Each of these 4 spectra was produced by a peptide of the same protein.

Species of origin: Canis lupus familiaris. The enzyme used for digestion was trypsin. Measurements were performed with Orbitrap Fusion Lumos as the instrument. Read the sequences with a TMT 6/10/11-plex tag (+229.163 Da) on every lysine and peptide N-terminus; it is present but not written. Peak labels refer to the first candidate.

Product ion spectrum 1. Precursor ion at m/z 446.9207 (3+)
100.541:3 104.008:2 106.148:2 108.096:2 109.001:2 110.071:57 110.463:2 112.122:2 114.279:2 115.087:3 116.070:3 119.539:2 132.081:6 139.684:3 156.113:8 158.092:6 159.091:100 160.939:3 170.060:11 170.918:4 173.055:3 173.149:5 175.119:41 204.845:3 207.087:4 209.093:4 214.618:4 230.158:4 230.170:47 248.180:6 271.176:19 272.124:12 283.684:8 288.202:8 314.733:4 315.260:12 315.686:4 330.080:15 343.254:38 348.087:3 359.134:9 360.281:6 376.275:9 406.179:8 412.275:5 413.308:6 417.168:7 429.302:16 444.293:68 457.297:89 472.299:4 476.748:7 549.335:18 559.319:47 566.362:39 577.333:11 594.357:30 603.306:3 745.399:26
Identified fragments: 110.071: Imm-H, 158.092: y1-NH3, 159.091: Imm-W, 173.055: int. DG, 175.119: y1, 230.170: tag ion, 271.176: y2-NH3, 272.124: int. DGV, 288.202: y2, 315.260: a1, 343.254: b1, 359.134: int. WDG, 429.302: a2, 444.293: y4, 457.297: b2, 476.748: b6++, 559.319: y5, 566.362: a3, 577.333: b3-NH3, 594.357: b3, 745.399: y6
Putative peptide: INHWDGVIR (99%)

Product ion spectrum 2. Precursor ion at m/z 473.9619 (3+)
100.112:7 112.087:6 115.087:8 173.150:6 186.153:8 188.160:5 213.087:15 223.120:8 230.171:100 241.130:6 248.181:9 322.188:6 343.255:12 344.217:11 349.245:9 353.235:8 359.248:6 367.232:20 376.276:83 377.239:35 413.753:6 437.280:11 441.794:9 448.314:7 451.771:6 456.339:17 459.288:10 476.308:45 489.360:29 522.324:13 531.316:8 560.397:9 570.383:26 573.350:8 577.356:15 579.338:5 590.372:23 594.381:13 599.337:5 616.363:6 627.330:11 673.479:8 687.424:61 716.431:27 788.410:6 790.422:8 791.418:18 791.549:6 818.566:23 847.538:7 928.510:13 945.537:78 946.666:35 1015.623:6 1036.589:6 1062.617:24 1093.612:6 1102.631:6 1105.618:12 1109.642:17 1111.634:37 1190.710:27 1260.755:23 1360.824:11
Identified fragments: 112.087: Imm-R-NH3, 213.087: int. PD, 230.171: tag ion, 344.217: y4++, 349.245: a1, 359.248: y1-NH3, 367.232: b4++, 376.276: y1, 377.239: b1, 413.753: y5-NH3++, 448.314: a2, 476.308: b2, 522.324: y7++, 573.350: y3-NH3, 577.356: b3, 590.372: y3, 687.424: y4, 716.431: b4-NH3, 928.510: b6-NH3, 945.537: b6
Putative peptide: FVTRPDVK (99%)

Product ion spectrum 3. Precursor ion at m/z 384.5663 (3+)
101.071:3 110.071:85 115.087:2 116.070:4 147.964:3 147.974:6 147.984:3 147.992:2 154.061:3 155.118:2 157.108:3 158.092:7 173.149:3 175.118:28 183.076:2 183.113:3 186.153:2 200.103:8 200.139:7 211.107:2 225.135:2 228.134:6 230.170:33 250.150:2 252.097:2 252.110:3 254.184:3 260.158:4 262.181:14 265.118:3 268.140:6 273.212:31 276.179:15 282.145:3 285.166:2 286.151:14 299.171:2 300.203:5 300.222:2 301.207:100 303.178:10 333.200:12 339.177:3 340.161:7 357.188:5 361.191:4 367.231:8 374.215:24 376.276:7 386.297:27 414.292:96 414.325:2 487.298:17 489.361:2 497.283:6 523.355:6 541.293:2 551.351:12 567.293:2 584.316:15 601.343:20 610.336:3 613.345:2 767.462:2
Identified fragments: 101.071: Imm-Q, 110.071: Imm-H, 157.108: y1-H2O, 158.092: y1-NH3, 175.118: y1, 200.103: int. AQ, 200.139: int. NL-CO, 228.134: int. NL, 230.170: tag ion, 252.110: int. HN, 273.212: a1, 276.179: b3++, 285.166: y2-H2O, 286.151: y2-NH3, 299.171: int. NLA, 301.207: b1, 303.178: y2, 333.200: b4++, 357.188: y3-NH3, 361.191: y6-NH3++, 374.215: y3, 386.297: a2, 414.292: b2, 487.298: y4, 523.355: a3, 551.351: b3, 584.316: y5-NH3, 601.343: y5
Putative peptide: ALHNLAQR (99%)

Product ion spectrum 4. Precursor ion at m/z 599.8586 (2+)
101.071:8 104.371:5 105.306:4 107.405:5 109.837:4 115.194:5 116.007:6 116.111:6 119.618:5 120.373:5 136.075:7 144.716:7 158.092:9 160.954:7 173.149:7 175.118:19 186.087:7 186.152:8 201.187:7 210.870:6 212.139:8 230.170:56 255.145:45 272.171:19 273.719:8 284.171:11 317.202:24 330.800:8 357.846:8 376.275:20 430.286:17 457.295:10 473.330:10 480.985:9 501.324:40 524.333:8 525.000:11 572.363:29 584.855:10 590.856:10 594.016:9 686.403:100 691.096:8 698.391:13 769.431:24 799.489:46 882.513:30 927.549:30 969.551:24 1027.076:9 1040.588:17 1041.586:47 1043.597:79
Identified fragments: 101.071: Imm-Q, 158.092: y1-NH3, 175.118: y1, 186.087: int. AN, 230.170: tag ion, 255.145: y2-NH3, 272.171: y2, 317.202: b1, 430.286: b2, 473.330: a3, 501.324: b3, 572.363: b4, 590.856: precursor-H2O++, 686.403: b5, 698.391: y6, 769.431: y7, 799.489: b6, 882.513: y8, 927.549: b7
Putative peptide: SLAANLQPR (99%)

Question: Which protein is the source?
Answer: Tubulin-specific chaperone D (TBCD, A0A8C0NW79).

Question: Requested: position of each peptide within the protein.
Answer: FVTRPDVK (214-221), SLAANLQPR (324-332), INHWDGVIR (574-582), ALHNLAQR (588-595).

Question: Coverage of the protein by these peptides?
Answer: The protein has 1366 residues and they cover 34 of them (2%).